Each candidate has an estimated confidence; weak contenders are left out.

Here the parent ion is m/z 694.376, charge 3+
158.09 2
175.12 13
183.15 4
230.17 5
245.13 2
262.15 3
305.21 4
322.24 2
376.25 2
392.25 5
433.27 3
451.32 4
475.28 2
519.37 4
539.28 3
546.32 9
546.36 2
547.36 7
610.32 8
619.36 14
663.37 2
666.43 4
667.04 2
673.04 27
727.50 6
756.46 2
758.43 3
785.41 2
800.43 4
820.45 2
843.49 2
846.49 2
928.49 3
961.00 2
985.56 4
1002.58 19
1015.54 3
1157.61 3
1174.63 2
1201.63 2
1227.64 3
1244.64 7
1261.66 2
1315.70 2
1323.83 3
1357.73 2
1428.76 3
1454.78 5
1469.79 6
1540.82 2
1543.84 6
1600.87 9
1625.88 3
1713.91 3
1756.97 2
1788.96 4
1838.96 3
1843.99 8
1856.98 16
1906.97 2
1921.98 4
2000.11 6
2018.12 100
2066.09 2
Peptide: (tmtpro)-SM(ox)APISGDNIRPFISR
Conf.: 99%
Mods: a TMTpro tag on the N-terminus and oxidation on M2
Chemical formula: C84[13C]7H150N24[15N]2O27S
Calculated monoisotopic mass: 2080.1060 Da
Matched intensity: 38%
Precursor neutral mass: 2080.106 Da
Order not shown by the fragments: P4-I5, G7-D8, N9-R11, P12-I14
Fragment matches:
y1-NH3 158.09
y1 175.12
y2-NH3 245.13
y2 262.15
cleaved tag 305.21
b1 392.25
b2-CH4SO 475.28
b2 539.28
b3-CH4SO 546.32
b3 610.32
y5 619.36
precursor-CH4SO³⁺ 673.04
b5-CH4SO 756.46
y6-NH3 758.43
b5 820.45
b6-CH4SO 843.49
y8-NH3 985.56
y8 1002.58
b8-CH4SO 1015.54
y10-NH3 1157.61
y10 1174.63
y11-NH3 1244.64
y11 1261.66
y12-NH3 1357.73
y13-NH3 1454.78
y15-CH4SO 1625.88

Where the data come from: Origin (species): Mus musculus. Conditions of this sample: strain: C57BL/6J; genotype: wild type; mixed in run: ages 6, 15, 24 and 30 months. The digestion used trypsin. Data acquired on Orbitrap Fusion Lumos.